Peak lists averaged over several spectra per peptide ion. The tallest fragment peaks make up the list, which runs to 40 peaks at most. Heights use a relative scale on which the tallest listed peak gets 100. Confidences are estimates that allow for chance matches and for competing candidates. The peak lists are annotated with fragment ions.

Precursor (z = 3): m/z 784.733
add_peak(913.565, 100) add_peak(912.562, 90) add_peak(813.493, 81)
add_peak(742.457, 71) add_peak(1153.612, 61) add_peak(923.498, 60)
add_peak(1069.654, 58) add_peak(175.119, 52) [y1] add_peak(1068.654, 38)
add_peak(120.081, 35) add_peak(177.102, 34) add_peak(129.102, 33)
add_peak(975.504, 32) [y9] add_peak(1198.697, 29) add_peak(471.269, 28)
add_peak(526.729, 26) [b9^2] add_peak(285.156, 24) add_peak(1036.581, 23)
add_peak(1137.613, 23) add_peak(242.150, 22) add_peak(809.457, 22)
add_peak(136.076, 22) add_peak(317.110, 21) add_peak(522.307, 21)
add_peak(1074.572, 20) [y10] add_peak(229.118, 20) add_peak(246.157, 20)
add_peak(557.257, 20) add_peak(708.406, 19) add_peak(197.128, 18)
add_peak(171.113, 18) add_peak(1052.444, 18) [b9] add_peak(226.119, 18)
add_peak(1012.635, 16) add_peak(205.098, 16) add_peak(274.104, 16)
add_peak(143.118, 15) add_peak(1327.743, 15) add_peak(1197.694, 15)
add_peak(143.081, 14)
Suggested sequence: RHNNQGESELIVGNLTLNMGR (60%)

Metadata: Sampled organism(s): Escherichia coli. Fragmentation | HCD.